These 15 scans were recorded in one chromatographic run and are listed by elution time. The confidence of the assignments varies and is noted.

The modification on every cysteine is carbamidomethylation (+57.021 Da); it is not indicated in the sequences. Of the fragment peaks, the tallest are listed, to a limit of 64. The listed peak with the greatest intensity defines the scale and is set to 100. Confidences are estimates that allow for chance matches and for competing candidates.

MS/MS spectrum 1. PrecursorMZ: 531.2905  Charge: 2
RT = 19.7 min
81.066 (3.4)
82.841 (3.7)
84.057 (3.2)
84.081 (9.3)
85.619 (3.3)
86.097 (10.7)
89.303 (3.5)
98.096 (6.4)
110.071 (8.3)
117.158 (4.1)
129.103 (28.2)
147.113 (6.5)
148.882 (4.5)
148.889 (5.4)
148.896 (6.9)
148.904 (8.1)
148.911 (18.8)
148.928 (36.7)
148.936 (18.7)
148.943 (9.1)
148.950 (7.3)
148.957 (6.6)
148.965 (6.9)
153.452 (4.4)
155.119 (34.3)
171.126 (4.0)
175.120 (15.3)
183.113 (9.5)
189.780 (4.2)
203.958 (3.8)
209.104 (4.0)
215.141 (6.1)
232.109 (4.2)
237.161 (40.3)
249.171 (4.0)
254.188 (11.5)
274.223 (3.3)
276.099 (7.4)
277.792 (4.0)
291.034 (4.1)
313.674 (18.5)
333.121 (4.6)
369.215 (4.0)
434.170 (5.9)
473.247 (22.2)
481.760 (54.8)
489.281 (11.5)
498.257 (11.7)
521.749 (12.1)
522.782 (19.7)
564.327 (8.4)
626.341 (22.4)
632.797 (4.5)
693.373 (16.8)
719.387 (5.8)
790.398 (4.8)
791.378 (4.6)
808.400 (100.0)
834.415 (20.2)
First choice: no confident match

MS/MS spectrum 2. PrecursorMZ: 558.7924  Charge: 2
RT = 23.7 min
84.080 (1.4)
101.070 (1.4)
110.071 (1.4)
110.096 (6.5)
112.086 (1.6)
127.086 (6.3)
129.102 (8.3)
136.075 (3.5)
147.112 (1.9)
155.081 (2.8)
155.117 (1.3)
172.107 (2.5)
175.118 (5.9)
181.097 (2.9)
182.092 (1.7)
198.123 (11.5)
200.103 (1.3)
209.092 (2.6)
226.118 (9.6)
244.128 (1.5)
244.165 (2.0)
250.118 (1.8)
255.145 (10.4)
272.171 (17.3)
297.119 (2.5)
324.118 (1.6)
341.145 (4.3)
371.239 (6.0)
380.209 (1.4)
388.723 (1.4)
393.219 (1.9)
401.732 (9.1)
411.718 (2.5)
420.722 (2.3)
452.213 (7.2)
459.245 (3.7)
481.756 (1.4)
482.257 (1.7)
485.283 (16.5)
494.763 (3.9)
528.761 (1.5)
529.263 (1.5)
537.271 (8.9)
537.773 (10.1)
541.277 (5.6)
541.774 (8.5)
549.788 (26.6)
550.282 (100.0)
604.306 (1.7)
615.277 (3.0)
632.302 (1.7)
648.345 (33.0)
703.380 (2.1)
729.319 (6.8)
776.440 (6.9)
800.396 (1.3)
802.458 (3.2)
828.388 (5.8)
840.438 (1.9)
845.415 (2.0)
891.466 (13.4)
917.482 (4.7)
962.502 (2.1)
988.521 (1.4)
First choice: [Delta:H(2)C(2)]-QADKYNVPR (prob. 70%)
Assignments: 175.118 = y1, 272.171 = y2, 371.239 = y3, 485.283 = y4, 648.345 = y5, 776.440 = y6, 388.723 = y6^2+, 891.466 = y7, 962.502 = y8, 481.756 = y8^2+, 155.081 = b1, 226.118 = b2, 341.145 = b3, 632.302 = b5, 845.415 = b7, 255.145 = y2-NH3, 380.209 = y6-NH3^2+, 209.092 = b2-NH3, 324.118 = b3-NH3, 452.213 = b4-NH3, 615.277 = b5-NH3, 729.319 = b6-NH3, 828.388 = b7-NH3, 127.086 = a1, 198.123 = a2, 604.306 = a5, 549.788 = prec-H2O^2+, 550.282 = prec-NH3^2+, 244.128 = int(DK), 84.080 = imm K-NH3, 101.070 = imm Q, 112.086 = imm R-NH3, 136.075 = imm Y, 482.257 = y8^2+ iso1

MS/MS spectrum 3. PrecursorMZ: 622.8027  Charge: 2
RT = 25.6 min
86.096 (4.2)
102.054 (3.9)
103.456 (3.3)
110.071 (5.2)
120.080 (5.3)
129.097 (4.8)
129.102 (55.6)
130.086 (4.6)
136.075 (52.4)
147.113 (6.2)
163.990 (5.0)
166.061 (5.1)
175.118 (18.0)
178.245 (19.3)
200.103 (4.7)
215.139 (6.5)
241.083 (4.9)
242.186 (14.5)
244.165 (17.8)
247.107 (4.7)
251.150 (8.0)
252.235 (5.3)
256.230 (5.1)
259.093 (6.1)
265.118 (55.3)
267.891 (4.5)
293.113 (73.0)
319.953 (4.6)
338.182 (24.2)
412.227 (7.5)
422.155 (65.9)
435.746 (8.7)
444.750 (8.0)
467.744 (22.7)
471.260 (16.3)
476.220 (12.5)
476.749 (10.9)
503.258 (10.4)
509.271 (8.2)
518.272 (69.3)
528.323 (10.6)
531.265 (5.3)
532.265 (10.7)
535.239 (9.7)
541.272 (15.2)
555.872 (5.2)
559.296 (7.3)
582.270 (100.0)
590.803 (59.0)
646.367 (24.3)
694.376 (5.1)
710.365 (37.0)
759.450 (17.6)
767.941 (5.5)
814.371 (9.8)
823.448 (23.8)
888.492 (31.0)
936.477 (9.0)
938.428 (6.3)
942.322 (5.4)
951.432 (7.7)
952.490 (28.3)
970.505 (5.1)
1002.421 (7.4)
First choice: YEELKP[Oxidation]M[Oxidation]FR (prob. 55%)
Assignments: 175.118 = y1, 582.270 = y4, 710.365 = y5, 823.448 = y6, 412.227 = y6^2+, 952.490 = y7, 476.749 = y7^2+, 541.272 = y8^2+, 293.113 = b2, 422.155 = b3, 535.239 = b4, 518.272 = y4-CH4SO, 646.367 = y5-CH4SO, 759.450 = y6-CH4SO, 888.492 = y7-CH4SO, 444.750 = y7-CH4SO^2+, 467.744 = y7-H2O^2+, 509.271 = y8-CH4SO^2+, 532.265 = y8-H2O^2+, 265.118 = a2, 590.803 = prec-CH4SO^2+, 241.083 = int(EE-H2O), 242.186 = int(LK), 259.093 = int(EE), 86.096 = imm L/I, 102.054 = imm E, 120.080 = imm F, 136.075 = imm Y

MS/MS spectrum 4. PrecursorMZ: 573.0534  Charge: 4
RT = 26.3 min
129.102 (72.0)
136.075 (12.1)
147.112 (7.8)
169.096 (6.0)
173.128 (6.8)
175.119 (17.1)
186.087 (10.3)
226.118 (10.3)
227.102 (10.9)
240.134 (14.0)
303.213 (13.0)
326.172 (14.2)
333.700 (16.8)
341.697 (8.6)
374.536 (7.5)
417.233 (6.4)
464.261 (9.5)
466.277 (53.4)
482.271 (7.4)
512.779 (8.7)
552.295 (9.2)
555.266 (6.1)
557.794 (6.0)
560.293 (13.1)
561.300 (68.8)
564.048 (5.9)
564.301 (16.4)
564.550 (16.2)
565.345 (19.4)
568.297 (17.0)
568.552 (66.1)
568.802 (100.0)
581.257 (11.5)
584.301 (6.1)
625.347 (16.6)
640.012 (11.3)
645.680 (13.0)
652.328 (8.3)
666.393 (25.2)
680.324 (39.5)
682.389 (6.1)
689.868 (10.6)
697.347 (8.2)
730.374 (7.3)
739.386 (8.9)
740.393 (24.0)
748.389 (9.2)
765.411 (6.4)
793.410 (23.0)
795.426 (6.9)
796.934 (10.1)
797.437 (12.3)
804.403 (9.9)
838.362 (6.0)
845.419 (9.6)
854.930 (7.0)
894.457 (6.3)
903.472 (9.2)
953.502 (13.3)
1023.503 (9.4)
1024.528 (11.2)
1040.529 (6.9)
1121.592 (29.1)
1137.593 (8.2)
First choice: QDKPEVITEKPAGTETVYKR (prob. 90%)
Molecular formula: C100H165N27O34 | Cleavages seen: 13 of 19
Assignments: 175.119 = y1, 303.213 = y2, 466.277 = y3, 565.345 = y4, 666.393 = y5, 333.700 = y5^2+, 953.502 = y8, 512.779 = y9^2+, 1121.592 = y10, 561.300 = y10^2+, 374.536 = y10^3+, 625.347 = y11^2+, 417.233 = y11^3+, 689.868 = y12^2+, 740.393 = y13^2+, 796.934 = y14^2+, 640.012 = y17^3+, 697.347 = b6, 1040.529 = b9, 552.295 = y10-H2O^2+, 226.118 = b4-H2O^2+, 581.257 = b5-NH3, 680.324 = b6-NH3, 793.410 = b7-NH3, 894.457 = b8-NH3, 1023.503 = b9-NH3, 739.386 = b14-NH3^2+, 903.472 = b17-H2O^2+, 568.552 = prec-H2O^4+, 568.802 = prec-NH3^4+, 169.096 = int(PA), 227.102 = int(PE), 326.172 = int(PEV), 136.075 = imm Y, 797.437 = y14^2+ iso1

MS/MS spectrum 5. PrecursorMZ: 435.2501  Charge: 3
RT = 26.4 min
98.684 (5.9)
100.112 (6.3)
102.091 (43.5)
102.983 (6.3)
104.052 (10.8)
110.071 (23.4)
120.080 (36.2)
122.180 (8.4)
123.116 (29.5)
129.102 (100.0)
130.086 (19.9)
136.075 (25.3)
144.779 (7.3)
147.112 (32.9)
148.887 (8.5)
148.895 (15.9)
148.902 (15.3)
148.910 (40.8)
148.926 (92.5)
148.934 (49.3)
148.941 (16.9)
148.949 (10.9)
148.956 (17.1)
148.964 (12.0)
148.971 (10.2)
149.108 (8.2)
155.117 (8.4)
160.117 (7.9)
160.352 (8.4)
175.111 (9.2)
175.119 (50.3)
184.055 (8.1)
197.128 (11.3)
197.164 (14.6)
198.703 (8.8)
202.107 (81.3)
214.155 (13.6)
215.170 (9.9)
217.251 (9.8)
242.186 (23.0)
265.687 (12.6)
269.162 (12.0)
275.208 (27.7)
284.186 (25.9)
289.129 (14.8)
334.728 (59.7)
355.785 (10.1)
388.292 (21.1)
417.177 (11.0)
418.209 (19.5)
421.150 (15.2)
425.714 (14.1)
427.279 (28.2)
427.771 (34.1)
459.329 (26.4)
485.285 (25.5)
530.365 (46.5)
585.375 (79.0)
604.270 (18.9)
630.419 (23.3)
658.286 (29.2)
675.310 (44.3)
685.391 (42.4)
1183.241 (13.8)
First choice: [Delta:H(2)C(2)]-KNYDGAVAALKK (prob. 85%)
Cleavages seen: 9 of 11
Assignments: 147.112 = y1, 275.208 = y2, 388.292 = y3, 459.329 = y4, 530.365 = y5, 265.687 = y5^2+, 155.117 = b1, 269.162 = b2, 604.270 = b5, 675.310 = b6, 129.102 = y1-H2O, 130.086 = y1-NH3, 658.286 = b6-NH3, 136.075 = imm Y

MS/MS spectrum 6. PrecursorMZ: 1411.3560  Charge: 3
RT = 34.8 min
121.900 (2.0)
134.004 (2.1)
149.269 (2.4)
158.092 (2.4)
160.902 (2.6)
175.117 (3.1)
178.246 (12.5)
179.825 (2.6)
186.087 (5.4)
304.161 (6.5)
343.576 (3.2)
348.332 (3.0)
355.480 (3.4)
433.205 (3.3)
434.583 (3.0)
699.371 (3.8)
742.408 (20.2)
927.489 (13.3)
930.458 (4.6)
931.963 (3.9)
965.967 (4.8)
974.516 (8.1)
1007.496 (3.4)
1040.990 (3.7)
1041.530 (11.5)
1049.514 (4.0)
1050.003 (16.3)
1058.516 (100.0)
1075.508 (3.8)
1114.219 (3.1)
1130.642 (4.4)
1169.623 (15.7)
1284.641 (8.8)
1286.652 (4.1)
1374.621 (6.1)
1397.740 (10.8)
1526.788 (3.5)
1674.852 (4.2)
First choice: AENGAITVLMNPNAEFSNELGKGFEAEVSEYESKPLAFK as its M+1 isotope (prob. 55%)
Assignments: 1397.740 = y12, 699.371 = y12^2+, 1526.788 = y13, 965.967 = y17^2+, 1058.516 = y19^2+, 1049.514 = y19-H2O^2+, 1050.003 = y19-NH3^2+, 158.092 = int(NA-CO), 186.087 = int(NA)

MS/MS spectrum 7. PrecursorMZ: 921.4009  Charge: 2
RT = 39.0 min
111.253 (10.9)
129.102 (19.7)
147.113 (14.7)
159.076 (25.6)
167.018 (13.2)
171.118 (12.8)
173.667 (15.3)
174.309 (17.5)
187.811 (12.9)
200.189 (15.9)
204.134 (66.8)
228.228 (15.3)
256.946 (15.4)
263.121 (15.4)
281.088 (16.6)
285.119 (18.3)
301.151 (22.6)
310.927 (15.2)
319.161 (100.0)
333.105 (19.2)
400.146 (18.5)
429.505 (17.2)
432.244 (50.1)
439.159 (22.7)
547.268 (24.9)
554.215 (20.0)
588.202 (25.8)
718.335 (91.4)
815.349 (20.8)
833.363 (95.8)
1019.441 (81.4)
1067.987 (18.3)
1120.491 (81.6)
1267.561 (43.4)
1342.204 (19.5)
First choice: GTSNGGTFTWDGNDLN[Deamidated]GK (prob. 99%)
Molecular formula: C77H112N22O31 | Cleavages seen: 11 of 17
Assignments: 147.113 = y1, 204.134 = y2, 319.161 = y3, 432.244 = y4, 547.268 = y5, 718.335 = y7, 833.363 = y8, 1019.441 = y9, 1120.491 = y10, 1267.561 = y11, 159.076 = b2, 129.102 = y1-H2O, 301.151 = y3-H2O, 815.349 = y8-H2O, 400.146 = b5-NH3

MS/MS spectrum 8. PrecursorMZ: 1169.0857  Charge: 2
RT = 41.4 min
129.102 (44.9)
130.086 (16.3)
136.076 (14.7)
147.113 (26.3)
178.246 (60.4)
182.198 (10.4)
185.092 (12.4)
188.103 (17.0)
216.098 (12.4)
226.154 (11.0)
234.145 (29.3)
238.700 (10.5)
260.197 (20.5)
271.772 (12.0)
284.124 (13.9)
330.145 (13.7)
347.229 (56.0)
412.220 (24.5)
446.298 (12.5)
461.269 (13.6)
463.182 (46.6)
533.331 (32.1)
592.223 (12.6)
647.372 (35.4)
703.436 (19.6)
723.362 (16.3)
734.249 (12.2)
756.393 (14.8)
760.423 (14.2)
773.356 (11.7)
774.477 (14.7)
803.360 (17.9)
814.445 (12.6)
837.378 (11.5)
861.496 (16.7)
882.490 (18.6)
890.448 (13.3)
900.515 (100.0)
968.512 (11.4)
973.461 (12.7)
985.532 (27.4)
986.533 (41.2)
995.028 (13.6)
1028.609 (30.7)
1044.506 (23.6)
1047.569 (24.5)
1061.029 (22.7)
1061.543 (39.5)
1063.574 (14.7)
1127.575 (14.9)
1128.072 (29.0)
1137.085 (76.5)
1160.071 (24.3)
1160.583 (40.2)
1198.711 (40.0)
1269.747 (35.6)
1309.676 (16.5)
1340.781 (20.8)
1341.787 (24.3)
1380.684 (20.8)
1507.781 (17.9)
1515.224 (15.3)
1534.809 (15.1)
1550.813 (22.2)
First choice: KPADM[Oxidation]EVGLAVM[Dioxidation]GESAGISVSIK (prob. 90%)
Molecular formula: C98H169N25O36S2 | Cleavages seen: 15 of 22
Assignments: 147.113 = y1, 260.197 = y2, 347.229 = y3, 446.298 = y4, 533.331 = y5, 703.436 = y7, 774.477 = y8, 861.496 = y9, 1047.569 = y11, 1309.676 = y13, 1380.684 = y14, 1550.813 = y16, 226.154 = b2, 412.220 = b4, 1127.575 = b11, 129.102 = y1-H2O, 130.086 = y1-NH3, 1063.574 = b11-CH4SO, 773.356 = b15-H2O^2+, 837.378 = b17-H2O^2+, 1137.085 = prec-CH4SO^2+, 1160.071 = prec-H2O^2+, 1160.583 = prec-NH3^2+, 216.098 = int(SAG), 284.124 = int(PAD)

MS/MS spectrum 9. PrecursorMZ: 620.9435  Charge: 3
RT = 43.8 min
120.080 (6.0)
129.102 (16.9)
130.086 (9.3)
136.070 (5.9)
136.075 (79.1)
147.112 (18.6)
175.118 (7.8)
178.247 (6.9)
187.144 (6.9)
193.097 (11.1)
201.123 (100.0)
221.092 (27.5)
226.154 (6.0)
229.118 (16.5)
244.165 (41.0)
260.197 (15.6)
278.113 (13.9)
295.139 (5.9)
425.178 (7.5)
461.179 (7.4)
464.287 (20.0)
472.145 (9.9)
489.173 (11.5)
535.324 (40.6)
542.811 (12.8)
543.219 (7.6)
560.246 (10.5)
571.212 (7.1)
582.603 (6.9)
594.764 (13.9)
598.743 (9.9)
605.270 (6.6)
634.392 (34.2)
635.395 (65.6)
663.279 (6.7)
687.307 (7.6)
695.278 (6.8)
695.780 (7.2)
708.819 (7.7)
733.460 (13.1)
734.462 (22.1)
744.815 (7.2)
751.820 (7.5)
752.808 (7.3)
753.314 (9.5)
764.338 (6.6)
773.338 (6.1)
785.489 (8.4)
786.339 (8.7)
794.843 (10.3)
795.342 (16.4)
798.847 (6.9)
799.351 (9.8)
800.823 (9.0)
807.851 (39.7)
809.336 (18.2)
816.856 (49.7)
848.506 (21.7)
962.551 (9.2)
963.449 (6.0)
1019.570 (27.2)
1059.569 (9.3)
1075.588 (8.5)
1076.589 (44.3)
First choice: DLSEIDGVSGTVNYEPK with a calcium ion in place of two protons (+37.947 Da); the site is not settled (prob. 40%)
Assignments: 147.112 = y1, 244.165 = y2, 708.819 = y13^2+, 773.338 = y14^2+, 816.856 = y15^2+, 582.603 = y16^3+, 229.118 = b2, 129.102 = y1-H2O, 130.086 = y1-NH3, 226.154 = y2-H2O, 764.338 = y14-H2O^2+, 807.851 = y15-H2O^2+, 201.123 = a2, 136.075 = imm Y

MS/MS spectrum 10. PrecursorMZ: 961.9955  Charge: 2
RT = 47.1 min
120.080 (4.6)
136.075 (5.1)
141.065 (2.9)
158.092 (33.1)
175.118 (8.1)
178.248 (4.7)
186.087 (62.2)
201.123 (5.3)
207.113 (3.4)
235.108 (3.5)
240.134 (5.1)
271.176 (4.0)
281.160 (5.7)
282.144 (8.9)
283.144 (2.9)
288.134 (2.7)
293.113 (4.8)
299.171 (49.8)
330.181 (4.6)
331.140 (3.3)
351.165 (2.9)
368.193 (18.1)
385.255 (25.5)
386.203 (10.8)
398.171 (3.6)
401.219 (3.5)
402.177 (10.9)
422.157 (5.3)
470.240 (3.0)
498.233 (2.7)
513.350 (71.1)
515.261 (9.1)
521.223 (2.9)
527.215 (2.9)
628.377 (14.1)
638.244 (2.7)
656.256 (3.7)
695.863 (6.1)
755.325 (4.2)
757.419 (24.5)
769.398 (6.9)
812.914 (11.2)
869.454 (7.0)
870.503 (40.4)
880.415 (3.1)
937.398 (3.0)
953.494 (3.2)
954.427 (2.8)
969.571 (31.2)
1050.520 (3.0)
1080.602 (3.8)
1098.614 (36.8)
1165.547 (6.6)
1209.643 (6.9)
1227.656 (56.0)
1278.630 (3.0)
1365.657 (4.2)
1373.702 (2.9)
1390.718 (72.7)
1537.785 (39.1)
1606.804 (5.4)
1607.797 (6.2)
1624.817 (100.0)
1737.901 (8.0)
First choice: NAISFYEEVLEDK[Methyl]PVR (prob. 25%) or NAISFYEEVLEDKPVR[Methyl] (prob. 15%)
The doubt is over which residue is modified.
Assignments for the leading candidate: 175.118 = y1, 513.350 = y4, 628.377 = y5, 757.419 = y6, 870.503 = y7, 969.571 = y8, 1098.614 = y9, 1227.656 = y10, 1390.718 = y11, 695.863 = y11^2+, 1537.785 = y12, 769.398 = y12^2+, 1624.817 = y13, 812.914 = y13^2+, 1737.901 = y14, 869.454 = y14^2+, 186.087 = b2, 299.171 = b3, 386.203 = b4, 954.427 = b8, 1080.602 = y9-H2O, 1209.643 = y10-H2O, 1373.702 = y11-NH3, 1606.804 = y13-H2O, 1607.797 = y13-NH3, 281.160 = b3-H2O, 282.144 = b3-NH3, 368.193 = b4-H2O, 515.261 = b5-H2O, 937.398 = b8-NH3, 158.092 = a2, 271.176 = a3, 201.123 = int(IS), 207.113 = int(SF-CO), 235.108 = int(SF), 293.113 = int(YE), 398.171 = int(SFY), 422.157 = int(YEE), 521.223 = int(YEEV), 527.215 = int(SFYE), 120.080 = imm F, 136.075 = imm Y

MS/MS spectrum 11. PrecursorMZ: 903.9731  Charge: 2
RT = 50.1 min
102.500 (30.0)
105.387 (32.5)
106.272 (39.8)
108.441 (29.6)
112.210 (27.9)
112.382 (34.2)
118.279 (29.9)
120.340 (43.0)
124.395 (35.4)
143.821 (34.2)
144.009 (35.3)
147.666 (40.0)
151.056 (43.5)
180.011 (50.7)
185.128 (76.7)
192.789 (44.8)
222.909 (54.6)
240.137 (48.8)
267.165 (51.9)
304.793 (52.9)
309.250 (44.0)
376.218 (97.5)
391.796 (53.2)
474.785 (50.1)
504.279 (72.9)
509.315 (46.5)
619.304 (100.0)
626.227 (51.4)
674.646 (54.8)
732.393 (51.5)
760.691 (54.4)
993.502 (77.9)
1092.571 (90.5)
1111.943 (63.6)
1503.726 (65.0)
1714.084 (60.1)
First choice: LALGCTVVNFLN[Deamidated]QTGAK (prob. 85%)
Molecular formula: C79H131N21O25S | Cleavages seen: 7 of 16
Assignments: 376.218 = y4, 504.279 = y5, 619.304 = y6, 732.393 = y7, 993.502 = y9, 1092.571 = y10, 185.128 = b2

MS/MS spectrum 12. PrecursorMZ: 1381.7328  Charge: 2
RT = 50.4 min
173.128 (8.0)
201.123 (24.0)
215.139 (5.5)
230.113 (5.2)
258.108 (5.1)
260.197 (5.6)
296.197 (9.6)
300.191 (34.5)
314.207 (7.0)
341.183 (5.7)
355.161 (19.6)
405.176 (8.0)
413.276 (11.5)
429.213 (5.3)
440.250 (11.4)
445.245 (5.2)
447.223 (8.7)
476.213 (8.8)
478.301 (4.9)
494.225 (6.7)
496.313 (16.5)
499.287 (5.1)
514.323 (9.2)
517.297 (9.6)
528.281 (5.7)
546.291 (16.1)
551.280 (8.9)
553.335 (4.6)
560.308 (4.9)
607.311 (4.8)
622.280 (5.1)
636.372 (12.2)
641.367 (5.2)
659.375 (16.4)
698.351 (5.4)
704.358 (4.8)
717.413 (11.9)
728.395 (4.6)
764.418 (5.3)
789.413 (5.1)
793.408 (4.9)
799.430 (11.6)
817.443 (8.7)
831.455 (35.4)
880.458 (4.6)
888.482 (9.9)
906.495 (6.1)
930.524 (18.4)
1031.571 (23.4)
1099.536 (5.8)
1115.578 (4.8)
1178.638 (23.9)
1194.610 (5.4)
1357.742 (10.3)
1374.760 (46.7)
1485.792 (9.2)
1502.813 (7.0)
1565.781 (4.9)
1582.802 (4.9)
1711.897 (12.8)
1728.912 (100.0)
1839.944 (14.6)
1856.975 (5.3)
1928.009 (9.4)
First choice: TAVITYSAVQPEQPVFTVNSIQELK (prob. 90%)
Molecular formula: C125H200N30O40 | Cleavages seen: 11 of 24
Assignments: 260.197 = y2, 517.297 = y4, 717.413 = y6, 831.455 = y7, 930.524 = y8, 1031.571 = y9, 1178.638 = y10, 1374.760 = y12, 1502.813 = y13, 1728.912 = y15, 1856.975 = y16, 906.495 = b9, 499.287 = y4-H2O, 1357.742 = y12-NH3, 1485.792 = y13-NH3, 1711.897 = y15-NH3, 1839.944 = y16-NH3, 789.413 = b8-H2O, 888.482 = b9-H2O, 173.128 = int(TV-CO), 201.123 = int(TV), 215.139 = int(IT), 230.113 = int(EQ-CO), 258.108 = int(EQ), 296.197 = int(VIT-H2O), 314.207 = int(VIT), 355.161 = int(QPE), 445.245 = int(PVFT), 551.280 = int(PEQPV), 698.351 = int(PEQPVF)

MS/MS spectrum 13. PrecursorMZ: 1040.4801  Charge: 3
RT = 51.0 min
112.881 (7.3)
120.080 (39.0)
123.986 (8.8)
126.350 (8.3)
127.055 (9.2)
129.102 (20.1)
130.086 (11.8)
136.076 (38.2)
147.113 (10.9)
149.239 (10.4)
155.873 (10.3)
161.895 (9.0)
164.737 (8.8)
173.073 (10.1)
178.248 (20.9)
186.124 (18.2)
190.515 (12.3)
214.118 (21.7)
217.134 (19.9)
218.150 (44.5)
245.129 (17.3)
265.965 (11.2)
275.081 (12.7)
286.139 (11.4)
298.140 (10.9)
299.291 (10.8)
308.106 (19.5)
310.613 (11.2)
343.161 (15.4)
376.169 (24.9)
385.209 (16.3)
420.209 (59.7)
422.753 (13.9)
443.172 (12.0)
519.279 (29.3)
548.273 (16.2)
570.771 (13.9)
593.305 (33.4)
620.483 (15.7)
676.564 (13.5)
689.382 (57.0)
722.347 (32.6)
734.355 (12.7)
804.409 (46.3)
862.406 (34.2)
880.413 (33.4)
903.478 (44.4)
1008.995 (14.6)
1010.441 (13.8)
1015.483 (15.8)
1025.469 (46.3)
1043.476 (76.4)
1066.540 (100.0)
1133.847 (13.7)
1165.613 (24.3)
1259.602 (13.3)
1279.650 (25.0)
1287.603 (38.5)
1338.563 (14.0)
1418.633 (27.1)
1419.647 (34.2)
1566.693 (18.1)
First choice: NVELHEGTYPFMFCNNVYVDGLVSDAK as its M+1 isotope (prob. 98%)
Molecular formula: C139H204N34O44S2 | Cleavages seen: 19 of 26
Assignments: 147.113 = y1, 218.150 = y2, 420.209 = y4, 519.279 = y5, 689.382 = y7, 804.409 = y8, 903.478 = y9, 1066.540 = y10, 1165.613 = y11, 1279.650 = y12, 214.118 = b2, 343.161 = b3, 593.305 = b5, 722.347 = b6, 880.413 = b8, 1043.476 = b9, 570.771 = b10^2+, 1287.603 = b11, 1418.633 = b12, 129.102 = y1-H2O, 130.086 = y1-NH3, 862.406 = b8-H2O, 1025.469 = b9-H2O, 186.124 = a2, 1015.483 = a9, 1259.602 = a11, 217.134 = int(PF-CO), 245.129 = int(PF), 275.081 = int(CN), 286.139 = int(DGL), 308.106 = int(FC), 376.169 = int(PFM), 385.209 = int(VDGL), 120.080 = imm F, 136.076 = imm Y, 1419.647 = b12 iso1

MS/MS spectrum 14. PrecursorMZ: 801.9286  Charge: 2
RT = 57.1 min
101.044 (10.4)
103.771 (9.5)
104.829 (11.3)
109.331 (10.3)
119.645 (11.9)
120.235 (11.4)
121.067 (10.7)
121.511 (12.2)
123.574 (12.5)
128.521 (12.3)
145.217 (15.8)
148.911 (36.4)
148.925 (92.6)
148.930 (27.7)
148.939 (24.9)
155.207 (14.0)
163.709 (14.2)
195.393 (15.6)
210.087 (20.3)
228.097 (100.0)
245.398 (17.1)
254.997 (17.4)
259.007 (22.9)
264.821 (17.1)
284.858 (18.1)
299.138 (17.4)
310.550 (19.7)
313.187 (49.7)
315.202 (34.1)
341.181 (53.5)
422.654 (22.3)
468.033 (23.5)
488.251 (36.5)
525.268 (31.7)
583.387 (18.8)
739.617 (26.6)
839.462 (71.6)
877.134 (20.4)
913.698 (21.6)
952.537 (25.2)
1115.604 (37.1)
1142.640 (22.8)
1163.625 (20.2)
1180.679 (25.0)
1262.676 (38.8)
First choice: [Acetyl]-NALFYLPENLAPAK (prob. 40%)
Assignments: 315.202 = y3, 839.462 = y8, 952.537 = y9, 1115.604 = y10, 1262.676 = y11, 228.097 = b2, 341.181 = b3, 488.251 = b4, 210.087 = b2-H2O, 313.187 = a3, 525.268 = int(PENLA)

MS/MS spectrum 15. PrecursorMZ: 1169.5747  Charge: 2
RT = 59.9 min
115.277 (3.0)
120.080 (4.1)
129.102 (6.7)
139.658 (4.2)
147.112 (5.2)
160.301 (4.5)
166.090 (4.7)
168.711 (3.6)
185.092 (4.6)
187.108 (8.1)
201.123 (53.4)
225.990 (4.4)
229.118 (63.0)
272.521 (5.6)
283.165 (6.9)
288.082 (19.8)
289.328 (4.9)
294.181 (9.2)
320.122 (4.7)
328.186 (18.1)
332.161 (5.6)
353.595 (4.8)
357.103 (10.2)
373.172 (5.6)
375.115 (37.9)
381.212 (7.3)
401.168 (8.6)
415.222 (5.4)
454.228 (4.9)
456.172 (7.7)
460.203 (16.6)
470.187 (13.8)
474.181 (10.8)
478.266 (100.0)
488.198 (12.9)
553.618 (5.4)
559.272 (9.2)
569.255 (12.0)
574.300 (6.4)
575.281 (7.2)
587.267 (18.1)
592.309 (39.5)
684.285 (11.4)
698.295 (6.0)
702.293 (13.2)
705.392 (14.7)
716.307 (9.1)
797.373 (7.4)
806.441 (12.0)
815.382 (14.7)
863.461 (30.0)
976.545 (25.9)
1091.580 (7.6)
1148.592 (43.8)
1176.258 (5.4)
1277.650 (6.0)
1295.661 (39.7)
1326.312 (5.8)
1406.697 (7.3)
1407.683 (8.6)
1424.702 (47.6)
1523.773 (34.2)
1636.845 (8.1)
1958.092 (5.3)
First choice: DIVSN[Deamidated]GDIVEFGDLGTLNPSFK (prob. 90%)
Molecular formula: C104H160N24O37 | Cleavages seen: 19 of 21
Assignments: 147.112 = y1, 294.181 = y2, 381.212 = y3, 478.266 = y4, 592.309 = y5, 705.392 = y6, 806.441 = y7, 863.461 = y8, 976.545 = y9, 1091.580 = y10, 1148.592 = y11, 1295.661 = y12, 1424.702 = y13, 1523.773 = y14, 1636.845 = y15, 229.118 = b2, 328.186 = b3, 415.222 = b4, 587.267 = b6, 702.293 = b7, 815.382 = b8, 129.102 = y1-H2O, 574.300 = y5-H2O, 575.281 = y5-NH3, 1277.650 = y12-H2O, 1406.697 = y13-H2O, 1407.683 = y13-NH3, 569.255 = b6-H2O, 684.285 = b7-H2O, 797.373 = b8-H2O, 201.123 = a2, 559.272 = a6, 185.092 = int(PS), 187.108 = int(VS), 288.082 = int(N[Deamidated]GD), 320.122 = int(FGD), 332.161 = int(PSF), 375.115 = int(SN[Deamidated]GD), 401.168 = int(N[Deamidated]GDI), 120.080 = imm F

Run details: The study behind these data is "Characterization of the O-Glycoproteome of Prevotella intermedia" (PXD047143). The sample was taken from Prevotella intermedia ATCC 25611 = DSM 20706. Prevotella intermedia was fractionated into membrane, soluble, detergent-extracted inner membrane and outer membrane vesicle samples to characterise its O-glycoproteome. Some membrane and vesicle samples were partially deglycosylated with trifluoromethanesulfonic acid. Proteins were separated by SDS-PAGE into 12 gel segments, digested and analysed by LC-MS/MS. The sample: strain: ATCC 25611. The proteins underwent trypsin digestion. Spectra from Orbitrap Fusion Lumos.